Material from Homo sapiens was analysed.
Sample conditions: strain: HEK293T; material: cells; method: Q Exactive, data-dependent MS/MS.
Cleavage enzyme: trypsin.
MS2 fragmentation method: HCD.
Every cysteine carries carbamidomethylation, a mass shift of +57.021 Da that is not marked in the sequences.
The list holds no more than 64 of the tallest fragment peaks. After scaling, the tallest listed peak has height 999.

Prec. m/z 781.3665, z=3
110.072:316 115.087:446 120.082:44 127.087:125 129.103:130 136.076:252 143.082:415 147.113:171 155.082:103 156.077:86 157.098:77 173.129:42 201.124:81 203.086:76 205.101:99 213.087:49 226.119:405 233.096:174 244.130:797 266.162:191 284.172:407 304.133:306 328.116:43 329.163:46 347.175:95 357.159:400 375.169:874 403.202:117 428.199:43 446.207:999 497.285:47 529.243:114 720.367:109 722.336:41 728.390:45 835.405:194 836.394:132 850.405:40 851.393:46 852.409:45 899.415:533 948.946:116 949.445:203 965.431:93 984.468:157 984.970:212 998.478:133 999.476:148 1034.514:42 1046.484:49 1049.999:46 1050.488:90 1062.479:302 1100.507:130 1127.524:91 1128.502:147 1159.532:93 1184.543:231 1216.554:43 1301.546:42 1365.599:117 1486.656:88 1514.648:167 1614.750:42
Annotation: 147.113: y1 +K, 284.172: y2 +H, 497.285: y4 +NV, 899.415: y15++, 948.946: y16++ +V, 984.468: y17++ +A, 1100.507: y19++ +TM, 143.082: b1 +(+43.01)-V, 244.130: b2 +T, 375.169: b3 +M, 446.207: b4 +A, 999.476: b9, 129.103: y1-H2O, 266.162: y2-H2O, 226.119: b2-H2O, 357.159: b3-H2O, 428.199: b4-H2O, 115.087: a1, 347.175: a3, 203.086: internal MA, 205.101: internal TM-CO, 233.096: internal TM, 304.133: internal TMA, 403.202: internal TMAV, 110.072: imm(H), 949.445: y16++ 13C, 984.970: y17++ 13C
Potential peptides:
- (+43.01)-VTMAVPEDLREACSNENVHK: fairly confident
Formula: C95H156N30O35S2; Calculated mass: 2341.0791 Da; Cleavages seen: 9 of 19; From protein: RNA-binding protein FXR2 (FXR2, P51116); Protein's organism: Homo sapiens